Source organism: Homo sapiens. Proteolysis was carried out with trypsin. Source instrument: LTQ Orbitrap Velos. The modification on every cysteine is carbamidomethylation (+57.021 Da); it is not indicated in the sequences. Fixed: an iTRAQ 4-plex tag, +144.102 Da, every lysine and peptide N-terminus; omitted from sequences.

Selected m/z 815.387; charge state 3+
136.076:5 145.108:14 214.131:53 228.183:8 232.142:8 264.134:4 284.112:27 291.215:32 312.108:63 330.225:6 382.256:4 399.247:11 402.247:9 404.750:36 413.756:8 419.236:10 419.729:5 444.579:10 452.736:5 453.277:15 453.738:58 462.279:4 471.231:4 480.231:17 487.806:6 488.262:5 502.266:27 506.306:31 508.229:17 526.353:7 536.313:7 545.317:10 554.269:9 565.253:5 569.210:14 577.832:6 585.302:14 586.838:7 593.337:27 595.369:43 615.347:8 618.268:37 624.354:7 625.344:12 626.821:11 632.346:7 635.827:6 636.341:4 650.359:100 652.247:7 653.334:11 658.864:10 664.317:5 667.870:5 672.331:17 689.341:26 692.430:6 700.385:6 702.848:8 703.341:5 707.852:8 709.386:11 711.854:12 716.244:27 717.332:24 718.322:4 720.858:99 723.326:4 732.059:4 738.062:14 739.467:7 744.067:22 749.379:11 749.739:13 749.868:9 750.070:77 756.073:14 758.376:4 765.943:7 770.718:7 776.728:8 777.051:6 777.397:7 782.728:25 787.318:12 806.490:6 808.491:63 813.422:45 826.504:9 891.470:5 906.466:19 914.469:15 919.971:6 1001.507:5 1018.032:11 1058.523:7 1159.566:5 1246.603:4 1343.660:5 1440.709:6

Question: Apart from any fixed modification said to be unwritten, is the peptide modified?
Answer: Affirmative: phosphorylation on S1 and phosphorylation on S6.

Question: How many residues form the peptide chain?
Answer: Residues: 19.

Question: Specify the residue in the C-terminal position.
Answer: K, lysine.

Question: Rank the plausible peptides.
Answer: S[Phospho]PVGKS[Phospho]PPSTGSTYGSSQK
Est. probability: 0.99

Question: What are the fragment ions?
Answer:
imm(Y)	136.076
whole tag	145.108
a1	284.112
y1	291.215
b1	312.108
internal GK	330.225
y2-NH3	402.247
b6-H3PO4++	453.738
a3	480.231
b7-H3PO4++	502.266
y3	506.306
b3	508.229
internal PVGK	526.353
b4	565.253
y4	593.337
y5-H2O	632.346
y5	650.359
y12++	672.331
y13-H2O++	711.854
y13++	720.858
b5-H3PO4	739.467
parent-H3PO4+++	782.728
y6	813.422
y15-H3PO4++	891.470
b6-H3PO4	906.466
y7	914.469
y16-H3PO4++	919.971
y8	1001.507
y18-H3PO4++	1018.032
y9	1058.523
y10	1159.566
y11	1246.603
y12	1343.660
y13	1440.709